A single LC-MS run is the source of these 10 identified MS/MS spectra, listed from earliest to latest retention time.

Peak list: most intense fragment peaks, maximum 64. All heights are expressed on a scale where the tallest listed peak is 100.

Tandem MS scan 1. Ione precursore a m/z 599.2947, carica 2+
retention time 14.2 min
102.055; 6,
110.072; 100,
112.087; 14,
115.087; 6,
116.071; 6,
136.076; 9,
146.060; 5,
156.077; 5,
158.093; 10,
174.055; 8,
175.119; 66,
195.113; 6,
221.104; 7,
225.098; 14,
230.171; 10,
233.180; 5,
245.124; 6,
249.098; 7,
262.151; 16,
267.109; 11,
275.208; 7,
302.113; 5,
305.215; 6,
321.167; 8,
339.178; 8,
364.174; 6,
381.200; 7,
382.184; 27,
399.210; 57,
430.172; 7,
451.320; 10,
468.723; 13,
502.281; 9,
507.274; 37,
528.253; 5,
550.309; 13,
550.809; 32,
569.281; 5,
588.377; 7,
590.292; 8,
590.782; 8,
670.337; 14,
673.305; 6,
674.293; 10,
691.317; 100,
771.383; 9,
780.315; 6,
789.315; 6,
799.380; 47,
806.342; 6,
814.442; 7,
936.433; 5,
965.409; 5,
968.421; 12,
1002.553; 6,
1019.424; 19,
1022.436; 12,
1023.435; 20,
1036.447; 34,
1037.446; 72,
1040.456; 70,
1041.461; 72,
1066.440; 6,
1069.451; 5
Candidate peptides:
1) (tmtpro)-SDYEHSR, probability 99%
Peaks accounted for:
102.055; 6 immonium E,
110.072; 100 immonium H,
112.087; 14 immonium R-NH3,
115.087; 6 ?,
116.071; 6 ?,
136.076; 9 immonium Y,
146.060; 5 ?,
156.077; 5 ?,
158.093; 10 y1-NH3,
174.055; 8 ?,
175.119; 66 y1,
195.113; 6 ?,
221.104; 7 ?,
225.098; 14 internal-HS,
230.171; 10 ?,
233.180; 5 ?,
245.124; 6 y2-NH3,
249.098; 7 internal-EH-H2O,
262.151; 16 y2,
267.109; 11 internal-EH,
275.208; 7 ?,
302.113; 5 ?,
305.215; 6 whole tag,
321.167; 8 ?,
339.178; 8 ?,
364.174; 6 ?,
381.200; 7 y3-H2O,
382.184; 27 y3-NH3,
399.210; 57 y3,
430.172; 7 internal-YEH,
451.320; 10 ?,
468.723; 13 b5^2,
502.281; 9 ?,
507.274; 37 b2,
528.253; 5 y4,
550.309; 13 ?,
550.809; 32 ?,
569.281; 5 ?,
588.377; 7 ?,
590.292; 8 p-H2O^2,
590.782; 8 p-NH3^2,
670.337; 14 b3,
673.305; 6 y5-H2O,
674.293; 10 y5-NH3,
691.317; 100 y5,
771.383; 9 a4,
780.315; 6 ?,
789.315; 6 y6-NH3,
799.380; 47 b4,
806.342; 6 y6,
814.442; 7 ?,
936.433; 5 b5,
965.409; 5 ?,
968.421; 12 ?,
1002.553; 6 ?,
1019.424; 19 ?,
1022.436; 12 ?,
1023.435; 20 ?,
1036.447; 34 ?,
1037.446; 72 ?,
1040.456; 70 ?,
1041.461; 72 ?,
1066.440; 6 ?,
1069.451; 5 ?

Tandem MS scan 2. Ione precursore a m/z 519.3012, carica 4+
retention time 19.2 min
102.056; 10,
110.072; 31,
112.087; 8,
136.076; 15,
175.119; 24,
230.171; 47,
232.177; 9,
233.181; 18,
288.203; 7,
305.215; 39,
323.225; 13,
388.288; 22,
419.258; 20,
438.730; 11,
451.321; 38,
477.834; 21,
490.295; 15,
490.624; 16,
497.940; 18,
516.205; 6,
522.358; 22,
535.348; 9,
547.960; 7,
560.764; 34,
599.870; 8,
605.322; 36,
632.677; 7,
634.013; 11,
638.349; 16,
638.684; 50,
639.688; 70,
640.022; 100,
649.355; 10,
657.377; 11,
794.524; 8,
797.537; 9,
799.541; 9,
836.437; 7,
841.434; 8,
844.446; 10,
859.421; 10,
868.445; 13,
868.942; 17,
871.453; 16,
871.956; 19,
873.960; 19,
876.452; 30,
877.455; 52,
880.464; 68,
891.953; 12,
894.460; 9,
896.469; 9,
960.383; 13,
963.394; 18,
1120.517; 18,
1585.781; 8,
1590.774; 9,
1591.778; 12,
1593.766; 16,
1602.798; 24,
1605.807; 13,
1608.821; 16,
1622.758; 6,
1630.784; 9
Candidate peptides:
1) (tmtpro)-NADRDEDK(tmtpro)AK(tmtpro), probability 99%
Peaks accounted for:
102.056; 10 immonium E,
110.072; 31 ?,
112.087; 8 immonium R-NH3,
136.076; 15 ?,
175.119; 24 ?,
230.171; 47 ?,
232.177; 9 ?,
233.181; 18 ?,
288.203; 7 ?,
305.215; 39 whole tag,
323.225; 13 ?,
388.288; 22 ?,
419.258; 20 b1,
438.730; 11 b5^2,
451.321; 38 y1,
477.834; 21 y3^2,
490.295; 15 b2,
490.624; 16 y7^3,
497.940; 18 ?,
516.205; 6 internal-DRDE,
522.358; 22 y2,
535.348; 9 y4^2,
547.960; 7 ?,
560.764; 34 b7^2,
599.870; 8 y5^2,
605.322; 36 b3,
632.677; 7 ?,
634.013; 11 ?,
638.349; 16 ?,
638.684; 50 ?,
639.688; 70 ?,
640.022; 100 ?,
649.355; 10 ?,
657.377; 11 y6^2,
794.524; 8 ?,
797.537; 9 ?,
799.541; 9 ?,
836.437; 7 ?,
841.434; 8 ?,
844.446; 10 ?,
859.421; 10 b5-NH3,
868.445; 13 ?,
868.942; 17 ?,
871.453; 16 ?,
871.956; 19 ?,
873.960; 19 ?,
876.452; 30 b5,
877.455; 52 ?,
880.464; 68 ?,
891.953; 12 ?,
894.460; 9 ?,
896.469; 9 ?,
960.383; 13 ?,
963.394; 18 ?,
1120.517; 18 b7,
1585.781; 8 ?,
1590.774; 9 ?,
1591.778; 12 ?,
1593.766; 16 ?,
1602.798; 24 ?,
1605.807; 13 ?,
1608.821; 16 ?,
1622.758; 6 ?,
1630.784; 9 ?

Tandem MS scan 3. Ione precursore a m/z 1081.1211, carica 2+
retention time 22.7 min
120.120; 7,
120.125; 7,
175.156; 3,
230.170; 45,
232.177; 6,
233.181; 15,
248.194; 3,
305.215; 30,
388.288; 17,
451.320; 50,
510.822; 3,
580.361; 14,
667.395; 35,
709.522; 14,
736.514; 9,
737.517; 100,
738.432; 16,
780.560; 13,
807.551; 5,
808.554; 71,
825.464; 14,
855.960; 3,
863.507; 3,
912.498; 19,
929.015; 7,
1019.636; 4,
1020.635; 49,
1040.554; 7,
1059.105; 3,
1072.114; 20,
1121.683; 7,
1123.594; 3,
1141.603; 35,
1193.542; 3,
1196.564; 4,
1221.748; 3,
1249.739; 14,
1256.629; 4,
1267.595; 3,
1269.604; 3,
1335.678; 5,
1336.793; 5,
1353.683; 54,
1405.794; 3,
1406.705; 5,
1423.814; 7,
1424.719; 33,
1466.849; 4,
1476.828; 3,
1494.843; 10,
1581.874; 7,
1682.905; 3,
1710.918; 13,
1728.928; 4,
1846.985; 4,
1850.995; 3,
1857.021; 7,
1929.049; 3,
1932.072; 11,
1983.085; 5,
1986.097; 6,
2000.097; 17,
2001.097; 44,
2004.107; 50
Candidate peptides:
1) (tmtpro)-K(tmtpro)APDTQSSASEK(tmtpro), probability 99%
Peaks accounted for:
120.120; 7 ?,
120.125; 7 ?,
175.156; 3 ?,
230.170; 45 ?,
232.177; 6 ?,
233.181; 15 ?,
248.194; 3 ?,
305.215; 30 whole tag,
388.288; 17 ?,
451.320; 50 y1,
510.822; 3 ?,
580.361; 14 y2,
667.395; 35 y3,
709.522; 14 a1,
736.514; 9 ?,
737.517; 100 b1,
738.432; 16 y4,
780.560; 13 a2,
807.551; 5 ?,
808.554; 71 b2,
825.464; 14 y5,
855.960; 3 b11^2,
863.507; 3 ?,
912.498; 19 y6,
929.015; 7 ?,
1019.636; 4 ?,
1020.635; 49 b4,
1040.554; 7 y7,
1059.105; 3 ?,
1072.114; 20 p-H2O^2,
1121.683; 7 b5,
1123.594; 3 y8-H2O,
1141.603; 35 y8,
1193.542; 3 ?,
1196.564; 4 ?,
1221.748; 3 a6,
1249.739; 14 b6,
1256.629; 4 y9,
1267.595; 3 ?,
1269.604; 3 ?,
1335.678; 5 y10-H2O,
1336.793; 5 ?,
1353.683; 54 y10,
1405.794; 3 b8-H2O,
1406.705; 5 y11-H2O,
1423.814; 7 b8,
1424.719; 33 y11,
1466.849; 4 a9,
1476.828; 3 b9-H2O,
1494.843; 10 b9,
1581.874; 7 b10,
1682.905; 3 ?,
1710.918; 13 b11,
1728.928; 4 ?,
1846.985; 4 ?,
1850.995; 3 ?,
1857.021; 7 ?,
1929.049; 3 ?,
1932.072; 11 ?,
1983.085; 5 ?,
1986.097; 6 ?,
2000.097; 17 ?,
2001.097; 44 ?,
2004.107; 50 ?

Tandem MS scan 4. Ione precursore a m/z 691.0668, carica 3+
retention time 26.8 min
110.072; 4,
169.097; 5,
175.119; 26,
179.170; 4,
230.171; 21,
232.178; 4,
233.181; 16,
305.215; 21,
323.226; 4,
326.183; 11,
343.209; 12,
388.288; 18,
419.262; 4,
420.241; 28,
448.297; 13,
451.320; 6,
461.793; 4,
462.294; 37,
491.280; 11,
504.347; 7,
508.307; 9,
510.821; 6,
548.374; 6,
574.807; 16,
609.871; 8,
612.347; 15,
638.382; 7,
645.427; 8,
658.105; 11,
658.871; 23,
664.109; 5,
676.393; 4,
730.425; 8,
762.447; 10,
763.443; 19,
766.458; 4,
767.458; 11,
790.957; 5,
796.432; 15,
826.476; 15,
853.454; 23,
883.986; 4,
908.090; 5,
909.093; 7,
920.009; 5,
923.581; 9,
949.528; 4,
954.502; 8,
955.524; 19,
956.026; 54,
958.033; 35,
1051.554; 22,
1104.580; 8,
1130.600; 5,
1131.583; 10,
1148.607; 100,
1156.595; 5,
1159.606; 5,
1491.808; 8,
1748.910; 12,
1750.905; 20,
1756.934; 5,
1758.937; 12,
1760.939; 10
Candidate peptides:
1) (tmtpro)-DAK(tmtpro)PPTGPSPATPAR, probability 99%
Peaks accounted for:
110.072; 4 ?,
169.097; 5 internal-PA,
175.119; 26 y1,
179.170; 4 ?,
230.171; 21 ?,
232.178; 4 ?,
233.181; 16 ?,
305.215; 21 whole tag,
323.226; 4 ?,
326.183; 11 y3-NH3,
343.209; 12 y3,
388.288; 18 ?,
419.262; 4 ?,
420.241; 28 b1,
448.297; 13 ?,
451.320; 6 ?,
461.793; 4 ?,
462.294; 37 b3^2,
491.280; 11 b2,
504.347; 7 internal-AK(tmtpro),
508.307; 9 ?,
510.821; 6 b4^2,
548.374; 6 ?,
574.807; 16 y12^2,
609.871; 8 b6^2,
612.347; 15 y6,
638.382; 7 b7^2,
645.427; 8 ?,
658.105; 11 ?,
658.871; 23 ?,
664.109; 5 ?,
676.393; 4 ?,
730.425; 8 b9^2,
762.447; 10 ?,
763.443; 19 ?,
766.458; 4 ?,
767.458; 11 ?,
790.957; 5 y13^2,
796.432; 15 y8,
826.476; 15 y14^2,
853.454; 23 y9,
883.986; 4 ?,
908.090; 5 ?,
909.093; 7 ?,
920.009; 5 ?,
923.581; 9 b3,
949.528; 4 ?,
954.502; 8 y10,
955.524; 19 ?,
956.026; 54 ?,
958.033; 35 ?,
1051.554; 22 y11,
1104.580; 8 ?,
1130.600; 5 y12-H2O,
1131.583; 10 y12-NH3,
1148.607; 100 y12,
1156.595; 5 ?,
1159.606; 5 ?,
1491.808; 8 ?,
1748.910; 12 ?,
1750.905; 20 ?,
1756.934; 5 ?,
1758.937; 12 ?,
1760.939; 10 ?

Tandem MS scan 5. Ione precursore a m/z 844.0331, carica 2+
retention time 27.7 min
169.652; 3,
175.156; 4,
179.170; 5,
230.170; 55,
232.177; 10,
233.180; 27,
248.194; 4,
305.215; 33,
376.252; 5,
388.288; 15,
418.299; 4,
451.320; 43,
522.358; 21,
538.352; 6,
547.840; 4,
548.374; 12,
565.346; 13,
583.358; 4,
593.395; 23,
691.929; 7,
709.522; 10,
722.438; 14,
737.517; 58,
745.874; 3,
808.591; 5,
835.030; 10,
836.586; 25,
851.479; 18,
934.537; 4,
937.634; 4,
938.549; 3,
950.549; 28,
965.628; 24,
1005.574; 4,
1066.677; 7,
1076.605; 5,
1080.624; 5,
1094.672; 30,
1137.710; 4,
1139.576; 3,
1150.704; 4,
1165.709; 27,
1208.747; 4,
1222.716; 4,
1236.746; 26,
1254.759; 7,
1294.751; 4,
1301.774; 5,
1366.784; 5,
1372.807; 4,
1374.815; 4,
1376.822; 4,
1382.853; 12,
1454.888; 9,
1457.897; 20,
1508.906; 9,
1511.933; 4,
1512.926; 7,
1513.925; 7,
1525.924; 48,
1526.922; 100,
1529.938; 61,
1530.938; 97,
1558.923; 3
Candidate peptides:
1) (tmtpro)-K(tmtpro)VEEAAK(tmtpro), probability 99%
Peaks accounted for:
169.652; 3 ?,
175.156; 4 ?,
179.170; 5 ?,
230.170; 55 ?,
232.177; 10 ?,
233.180; 27 ?,
248.194; 4 ?,
305.215; 33 whole tag,
376.252; 5 ?,
388.288; 15 ?,
418.299; 4 ?,
451.320; 43 y1,
522.358; 21 y2,
538.352; 6 ?,
547.840; 4 b4^2,
548.374; 12 ?,
565.346; 13 ?,
583.358; 4 b5^2,
593.395; 23 y3,
691.929; 7 ?,
709.522; 10 a1,
722.438; 14 y4,
737.517; 58 b1,
745.874; 3 ?,
808.591; 5 a2,
835.030; 10 p-H2O^2,
836.586; 25 b2,
851.479; 18 y5,
934.537; 4 ?,
937.634; 4 a3,
938.549; 3 ?,
950.549; 28 y6,
965.628; 24 b3,
1005.574; 4 ?,
1066.677; 7 a4,
1076.605; 5 ?,
1080.624; 5 ?,
1094.672; 30 b4,
1137.710; 4 a5,
1139.576; 3 ?,
1150.704; 4 ?,
1165.709; 27 b5,
1208.747; 4 a6,
1222.716; 4 ?,
1236.746; 26 b6,
1254.759; 7 ?,
1294.751; 4 ?,
1301.774; 5 ?,
1366.784; 5 ?,
1372.807; 4 ?,
1374.815; 4 ?,
1376.822; 4 ?,
1382.853; 12 ?,
1454.888; 9 ?,
1457.897; 20 ?,
1508.906; 9 ?,
1511.933; 4 ?,
1512.926; 7 ?,
1513.925; 7 ?,
1525.924; 48 ?,
1526.922; 100 ?,
1529.938; 61 ?,
1530.938; 97 ?,
1558.923; 3 ?

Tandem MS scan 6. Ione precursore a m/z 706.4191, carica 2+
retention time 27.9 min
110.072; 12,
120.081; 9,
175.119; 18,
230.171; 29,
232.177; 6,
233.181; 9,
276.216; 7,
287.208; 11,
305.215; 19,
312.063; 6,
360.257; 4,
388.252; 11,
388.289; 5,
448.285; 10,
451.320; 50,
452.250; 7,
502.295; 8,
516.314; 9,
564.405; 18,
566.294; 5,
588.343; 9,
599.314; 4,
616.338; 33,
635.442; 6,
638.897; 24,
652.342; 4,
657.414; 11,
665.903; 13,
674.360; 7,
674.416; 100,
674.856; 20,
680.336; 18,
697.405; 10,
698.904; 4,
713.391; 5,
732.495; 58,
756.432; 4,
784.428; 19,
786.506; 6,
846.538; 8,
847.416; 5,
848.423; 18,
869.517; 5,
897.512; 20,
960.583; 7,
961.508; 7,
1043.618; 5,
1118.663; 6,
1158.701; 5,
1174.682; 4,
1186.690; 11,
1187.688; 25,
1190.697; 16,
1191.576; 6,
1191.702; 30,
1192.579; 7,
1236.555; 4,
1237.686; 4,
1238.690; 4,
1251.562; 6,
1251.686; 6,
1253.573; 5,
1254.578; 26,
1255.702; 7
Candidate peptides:
1) (tmtpro)-M(ox)NNPAIK(tmtpro), probability 99%
Peaks accounted for:
110.072; 12 ?,
120.081; 9 ?,
175.119; 18 ?,
230.171; 29 ?,
232.177; 6 ?,
233.181; 9 ?,
276.216; 7 ?,
287.208; 11 ?,
305.215; 19 whole tag,
312.063; 6 ?,
360.257; 4 ?,
388.252; 11 ?,
388.289; 5 ?,
448.285; 10 ?,
451.320; 50 y1,
452.250; 7 b1,
502.295; 8 b2-CH4SO,
516.314; 9 ?,
564.405; 18 y2,
566.294; 5 b2,
588.343; 9 ?,
599.314; 4 ?,
616.338; 33 b3-CH4SO,
635.442; 6 y3,
638.897; 24 ?,
652.342; 4 a3,
657.414; 11 ?,
665.903; 13 ?,
674.360; 7 ?,
674.416; 100 p-CH4SO^2,
674.856; 20 ?,
680.336; 18 b3,
697.405; 10 p-H2O^2,
698.904; 4 ?,
713.391; 5 b4-CH4SO,
732.495; 58 y4,
756.432; 4 ?,
784.428; 19 b5-CH4SO,
786.506; 6 ?,
846.538; 8 y5,
847.416; 5 ?,
848.423; 18 b5,
869.517; 5 ?,
897.512; 20 b6-CH4SO,
960.583; 7 y6,
961.508; 7 b6,
1043.618; 5 ?,
1118.663; 6 ?,
1158.701; 5 ?,
1174.682; 4 ?,
1186.690; 11 ?,
1187.688; 25 ?,
1190.697; 16 ?,
1191.576; 6 ?,
1191.702; 30 ?,
1192.579; 7 ?,
1236.555; 4 ?,
1237.686; 4 ?,
1238.690; 4 ?,
1251.562; 6 ?,
1251.686; 6 ?,
1253.573; 5 ?,
1254.578; 26 ?,
1255.702; 7 ?

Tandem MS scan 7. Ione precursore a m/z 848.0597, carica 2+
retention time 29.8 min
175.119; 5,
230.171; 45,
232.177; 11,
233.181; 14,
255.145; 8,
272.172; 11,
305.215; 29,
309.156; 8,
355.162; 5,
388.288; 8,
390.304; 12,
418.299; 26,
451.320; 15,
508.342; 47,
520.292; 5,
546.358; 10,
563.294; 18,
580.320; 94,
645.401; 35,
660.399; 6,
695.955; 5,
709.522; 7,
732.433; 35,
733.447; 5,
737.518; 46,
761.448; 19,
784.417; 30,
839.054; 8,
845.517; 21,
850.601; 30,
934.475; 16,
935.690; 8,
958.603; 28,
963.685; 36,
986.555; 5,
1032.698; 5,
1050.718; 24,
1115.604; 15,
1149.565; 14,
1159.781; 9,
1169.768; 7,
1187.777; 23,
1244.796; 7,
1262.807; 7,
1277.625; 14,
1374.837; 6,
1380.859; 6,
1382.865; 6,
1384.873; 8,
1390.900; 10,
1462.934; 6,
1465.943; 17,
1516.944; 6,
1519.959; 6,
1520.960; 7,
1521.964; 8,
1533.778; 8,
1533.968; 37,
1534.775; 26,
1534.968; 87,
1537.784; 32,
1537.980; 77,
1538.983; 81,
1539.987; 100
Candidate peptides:
1) (tmtpro)-K(tmtpro)LLSHGK(tmtpro), probability 99%
Peaks accounted for:
175.119; 5 ?,
230.171; 45 ?,
232.177; 11 ?,
233.181; 14 ?,
255.145; 8 ?,
272.172; 11 ?,
305.215; 29 whole tag,
309.156; 8 ?,
355.162; 5 ?,
388.288; 8 ?,
390.304; 12 ?,
418.299; 26 ?,
451.320; 15 y1,
508.342; 47 y2,
520.292; 5 ?,
546.358; 10 ?,
563.294; 18 ?,
580.320; 94 ?,
645.401; 35 y3,
660.399; 6 ?,
695.955; 5 ?,
709.522; 7 a1,
732.433; 35 y4,
733.447; 5 ?,
737.518; 46 b1,
761.448; 19 ?,
784.417; 30 ?,
839.054; 8 p-H2O^2,
845.517; 21 y5,
850.601; 30 b2,
934.475; 16 ?,
935.690; 8 a3,
958.603; 28 y6,
963.685; 36 b3,
986.555; 5 ?,
1032.698; 5 b4-H2O,
1050.718; 24 b4,
1115.604; 15 ?,
1149.565; 14 ?,
1159.781; 9 a5,
1169.768; 7 b5-H2O,
1187.777; 23 b5,
1244.796; 7 b6,
1262.807; 7 ?,
1277.625; 14 ?,
1374.837; 6 ?,
1380.859; 6 ?,
1382.865; 6 ?,
1384.873; 8 ?,
1390.900; 10 ?,
1462.934; 6 ?,
1465.943; 17 ?,
1516.944; 6 ?,
1519.959; 6 ?,
1520.960; 7 ?,
1521.964; 8 ?,
1533.778; 8 ?,
1533.968; 37 ?,
1534.775; 26 ?,
1534.968; 87 ?,
1537.784; 32 ?,
1537.980; 77 ?,
1538.983; 81 ?,
1539.987; 100 ?

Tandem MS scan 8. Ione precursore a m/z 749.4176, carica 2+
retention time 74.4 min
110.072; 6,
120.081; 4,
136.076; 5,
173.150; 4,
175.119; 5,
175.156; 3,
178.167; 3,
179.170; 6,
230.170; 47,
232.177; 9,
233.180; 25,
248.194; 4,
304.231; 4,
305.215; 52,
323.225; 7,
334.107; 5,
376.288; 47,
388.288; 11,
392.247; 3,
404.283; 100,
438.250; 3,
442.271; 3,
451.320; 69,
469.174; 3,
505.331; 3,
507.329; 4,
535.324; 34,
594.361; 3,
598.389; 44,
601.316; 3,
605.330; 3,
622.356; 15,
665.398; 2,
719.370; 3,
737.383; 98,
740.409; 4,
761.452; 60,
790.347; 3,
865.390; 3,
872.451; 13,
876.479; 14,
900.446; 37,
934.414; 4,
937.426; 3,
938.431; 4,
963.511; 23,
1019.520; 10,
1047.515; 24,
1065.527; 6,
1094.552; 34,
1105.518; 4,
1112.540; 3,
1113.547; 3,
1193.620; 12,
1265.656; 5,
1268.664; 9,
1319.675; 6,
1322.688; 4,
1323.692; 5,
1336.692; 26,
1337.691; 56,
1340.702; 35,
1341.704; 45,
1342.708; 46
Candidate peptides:
1) (tmtpro)-VMSDYFK(tmtpro), probability 99%
Peaks accounted for:
110.072; 6 ?,
120.081; 4 immonium F,
136.076; 5 immonium Y,
173.150; 4 ?,
175.119; 5 ?,
175.156; 3 ?,
178.167; 3 ?,
179.170; 6 ?,
230.170; 47 ?,
232.177; 9 ?,
233.180; 25 ?,
248.194; 4 ?,
304.231; 4 ?,
305.215; 52 whole tag,
323.225; 7 ?,
334.107; 5 internal-MSD,
376.288; 47 a1,
388.288; 11 ?,
392.247; 3 ?,
404.283; 100 b1,
438.250; 3 ?,
442.271; 3 ?,
451.320; 69 y1,
469.174; 3 ?,
505.331; 3 ?,
507.329; 4 a2,
535.324; 34 b2,
594.361; 3 a3,
598.389; 44 y2,
601.316; 3 ?,
605.330; 3 ?,
622.356; 15 b3,
665.398; 2 ?,
719.370; 3 b4-H2O,
737.383; 98 b4,
740.409; 4 p-H2O^2,
761.452; 60 y3,
790.347; 3 ?,
865.390; 3 ?,
872.451; 13 a5,
876.479; 14 y4,
900.446; 37 b5,
934.414; 4 ?,
937.426; 3 ?,
938.431; 4 ?,
963.511; 23 y5,
1019.520; 10 a6,
1047.515; 24 b6,
1065.527; 6 ?,
1094.552; 34 y6,
1105.518; 4 ?,
1112.540; 3 ?,
1113.547; 3 ?,
1193.620; 12 ?,
1265.656; 5 ?,
1268.664; 9 ?,
1319.675; 6 ?,
1322.688; 4 ?,
1323.692; 5 ?,
1336.692; 26 ?,
1337.691; 56 ?,
1340.702; 35 ?,
1341.704; 45 ?,
1342.708; 46 ?

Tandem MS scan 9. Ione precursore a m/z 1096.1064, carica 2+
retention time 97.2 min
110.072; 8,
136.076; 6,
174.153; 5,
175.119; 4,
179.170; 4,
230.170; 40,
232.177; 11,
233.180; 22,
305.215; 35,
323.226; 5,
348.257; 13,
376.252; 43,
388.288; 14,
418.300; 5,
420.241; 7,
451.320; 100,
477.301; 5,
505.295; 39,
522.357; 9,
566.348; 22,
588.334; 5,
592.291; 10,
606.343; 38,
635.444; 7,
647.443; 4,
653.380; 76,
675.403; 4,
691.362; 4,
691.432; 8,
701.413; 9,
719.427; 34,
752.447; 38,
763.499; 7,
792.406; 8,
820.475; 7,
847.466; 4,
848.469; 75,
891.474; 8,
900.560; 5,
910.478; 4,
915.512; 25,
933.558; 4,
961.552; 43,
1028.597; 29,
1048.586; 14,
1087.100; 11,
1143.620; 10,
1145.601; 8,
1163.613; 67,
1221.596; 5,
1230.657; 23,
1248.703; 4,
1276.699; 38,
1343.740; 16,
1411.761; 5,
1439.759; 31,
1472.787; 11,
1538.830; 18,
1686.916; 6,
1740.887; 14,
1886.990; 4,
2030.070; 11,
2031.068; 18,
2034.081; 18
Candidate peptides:
1) (tmtpro)-AETLELSDLYVSDK(tmtpro), probability 99%
Peaks accounted for:
110.072; 8 ?,
136.076; 6 immonium Y,
174.153; 5 ?,
175.119; 4 ?,
179.170; 4 ?,
230.170; 40 ?,
232.177; 11 ?,
233.180; 22 ?,
305.215; 35 whole tag,
323.226; 5 ?,
348.257; 13 a1,
376.252; 43 b1,
388.288; 14 ?,
418.300; 5 ?,
420.241; 7 ?,
451.320; 100 y1,
477.301; 5 a2,
505.295; 39 b2,
522.357; 9 ?,
566.348; 22 y2,
588.334; 5 b3-H2O,
592.291; 10 ?,
606.343; 38 b3,
635.444; 7 ?,
647.443; 4 ?,
653.380; 76 y3,
675.403; 4 ?,
691.362; 4 ?,
691.432; 8 a4,
701.413; 9 b4-H2O,
719.427; 34 b4,
752.447; 38 y4,
763.499; 7 ?,
792.406; 8 ?,
820.475; 7 a5,
847.466; 4 ?,
848.469; 75 b5,
891.474; 8 ?,
900.560; 5 ?,
910.478; 4 ?,
915.512; 25 y5,
933.558; 4 a6,
961.552; 43 b6,
1028.597; 29 y6,
1048.586; 14 b7,
1087.100; 11 p-H2O^2,
1143.620; 10 y7,
1145.601; 8 b8-H2O,
1163.613; 67 b8,
1221.596; 5 ?,
1230.657; 23 y8,
1248.703; 4 a9,
1276.699; 38 b9,
1343.740; 16 y9,
1411.761; 5 a10,
1439.759; 31 b10,
1472.787; 11 y10,
1538.830; 18 b11,
1686.916; 6 y12,
1740.887; 14 b13,
1886.990; 4 ?,
2030.070; 11 ?,
2031.068; 18 ?,
2034.081; 18 ?

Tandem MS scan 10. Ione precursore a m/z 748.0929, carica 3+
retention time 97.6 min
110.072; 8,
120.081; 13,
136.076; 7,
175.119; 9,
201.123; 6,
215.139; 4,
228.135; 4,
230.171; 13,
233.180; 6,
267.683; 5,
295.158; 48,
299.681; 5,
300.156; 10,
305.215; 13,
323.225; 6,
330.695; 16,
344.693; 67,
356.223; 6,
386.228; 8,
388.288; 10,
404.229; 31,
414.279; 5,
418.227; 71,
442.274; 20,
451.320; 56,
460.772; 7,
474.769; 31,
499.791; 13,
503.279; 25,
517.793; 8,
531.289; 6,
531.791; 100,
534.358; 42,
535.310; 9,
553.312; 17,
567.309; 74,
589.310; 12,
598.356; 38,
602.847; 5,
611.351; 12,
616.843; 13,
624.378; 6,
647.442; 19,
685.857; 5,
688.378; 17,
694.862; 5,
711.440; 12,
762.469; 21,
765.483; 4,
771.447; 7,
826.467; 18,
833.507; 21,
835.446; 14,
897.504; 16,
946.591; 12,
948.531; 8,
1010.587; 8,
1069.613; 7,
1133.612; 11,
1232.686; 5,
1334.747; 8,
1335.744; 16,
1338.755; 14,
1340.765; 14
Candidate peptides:
1) (tmtpro)-HM(ox)VFLGGAVLADIM(ox)K(tmtpro), probability 99%
Peaks accounted for:
110.072; 8 immonium H,
120.081; 13 immonium F,
136.076; 7 ?,
175.119; 9 ?,
201.123; 6 ?,
215.139; 4 ?,
228.135; 4 internal-LGG,
230.171; 13 ?,
233.180; 6 ?,
267.683; 5 y2-CH4SO^2,
295.158; 48 b2^2,
299.681; 5 y2^2,
300.156; 10 internal-LAD,
305.215; 13 whole tag,
323.225; 6 ?,
330.695; 16 ?,
344.693; 67 b3^2,
356.223; 6 y3^2,
386.228; 8 ?,
388.288; 10 ?,
404.229; 31 ?,
414.279; 5 a1,
418.227; 71 b4^2,
442.274; 20 b1,
451.320; 56 y1,
460.772; 7 ?,
474.769; 31 b5^2,
499.791; 13 ?,
503.279; 25 b6^2,
517.793; 8 ?,
531.289; 6 ?,
531.791; 100 b7^2,
534.358; 42 y2-CH4SO,
535.310; 9 ?,
553.312; 17 ?,
567.309; 74 b8^2,
589.310; 12 b2,
598.356; 38 y2,
602.847; 5 ?,
611.351; 12 ?,
616.843; 13 b9^2,
624.378; 6 b3-CH4SO,
647.442; 19 y3-CH4SO,
685.857; 5 ?,
688.378; 17 b3,
694.862; 5 ?,
711.440; 12 y3,
762.469; 21 y4-CH4SO,
765.483; 4 ?,
771.447; 7 b4-CH4SO,
826.467; 18 y4,
833.507; 21 y5-CH4SO,
835.446; 14 b4,
897.504; 16 y5,
946.591; 12 y6-CH4SO,
948.531; 8 b5,
1010.587; 8 y6,
1069.613; 7 b8-CH4SO,
1133.612; 11 b8,
1232.686; 5 b9,
1334.747; 8 ?,
1335.744; 16 ?,
1338.755; 14 ?,
1340.765; 14 ?

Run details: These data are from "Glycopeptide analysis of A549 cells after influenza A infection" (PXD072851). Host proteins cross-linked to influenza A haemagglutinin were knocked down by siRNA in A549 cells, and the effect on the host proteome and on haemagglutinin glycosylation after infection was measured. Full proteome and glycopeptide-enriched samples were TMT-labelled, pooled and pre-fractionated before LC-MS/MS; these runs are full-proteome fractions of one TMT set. Cells lysed in strong lysis buffer, trypsin digestion, TMT labelling, glycopeptide enrichment with phenylboronic acid beads (glyco proteome), off-line pre-fractionation, nano-LC-MS/MS on Orbitrap (Q Exactive Plus / Exploris 480). Sample conditions: organism: Homo sapiens; influenza A virus; strain: A549; material: cells; fraction: F13. Digest: trypsin. MS2 fragmentation method: HCD.